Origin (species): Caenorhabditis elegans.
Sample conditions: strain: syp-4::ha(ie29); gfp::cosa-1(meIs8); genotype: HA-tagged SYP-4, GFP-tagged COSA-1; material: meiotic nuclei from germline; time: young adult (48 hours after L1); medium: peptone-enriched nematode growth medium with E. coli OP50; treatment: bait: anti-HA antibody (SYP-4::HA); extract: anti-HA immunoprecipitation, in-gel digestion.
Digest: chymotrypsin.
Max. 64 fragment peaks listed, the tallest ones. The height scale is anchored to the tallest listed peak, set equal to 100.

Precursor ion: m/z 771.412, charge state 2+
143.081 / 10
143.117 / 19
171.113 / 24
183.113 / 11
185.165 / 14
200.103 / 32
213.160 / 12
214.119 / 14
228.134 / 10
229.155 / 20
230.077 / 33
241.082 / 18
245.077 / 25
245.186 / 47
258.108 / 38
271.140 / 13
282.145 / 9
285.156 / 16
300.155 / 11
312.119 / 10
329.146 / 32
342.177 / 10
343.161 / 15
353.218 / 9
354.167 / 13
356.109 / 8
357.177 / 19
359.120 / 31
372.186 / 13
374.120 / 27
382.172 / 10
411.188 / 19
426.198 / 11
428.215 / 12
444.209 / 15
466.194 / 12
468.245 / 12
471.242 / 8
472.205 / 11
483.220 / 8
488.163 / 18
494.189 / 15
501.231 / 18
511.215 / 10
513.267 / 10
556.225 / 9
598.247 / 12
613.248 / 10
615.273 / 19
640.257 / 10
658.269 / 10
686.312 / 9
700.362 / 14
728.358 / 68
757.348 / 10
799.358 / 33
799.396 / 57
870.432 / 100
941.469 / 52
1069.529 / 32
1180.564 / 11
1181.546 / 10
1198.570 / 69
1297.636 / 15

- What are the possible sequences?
  1. AGKDENIAAAQEVLL [0.99]

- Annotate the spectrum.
  - 143.081: internal-AA
- 185.165: internal-VL-CO
- 200.103: internal-AQ
- 213.160: internal-VL
- 214.119: internal-AAA
- 228.134: internal-NI
- 245.077: internal-DE
- 245.186: y2
- 258.108: internal-QE
- 271.140: internal-AAQ
- 329.146: internal-AQE
- 342.177: internal-AAAQ
- 357.177: internal-ENI
- 359.120: internal-DEN
- 372.186: b4
- 428.215: internal-ENIA
- 471.242: b10^2+
- 472.205: internal-DENI
- 483.220: b5-H2O
- 501.231: b5
- 598.247: b6-NH3
- 615.273: b6
- 700.362: a7
- 728.358: b7
- 799.396: b8
- 870.432: b9
- 941.469: b10
- 1069.529: b11
- 1180.564: b12-H2O
- 1181.546: b12-NH3
- 1198.570: b12
- 1297.636: b13

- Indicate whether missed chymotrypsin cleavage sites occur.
  1, after L14.

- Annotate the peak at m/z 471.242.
  At m/z 471.242: b10^2+, corresponding to the first 10 residues (AGKDENIAAA), charge 2+.

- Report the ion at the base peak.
  That's b9 at m/z 870.432, in other words the first 9 residues (AGKDENIAA), charge 1+.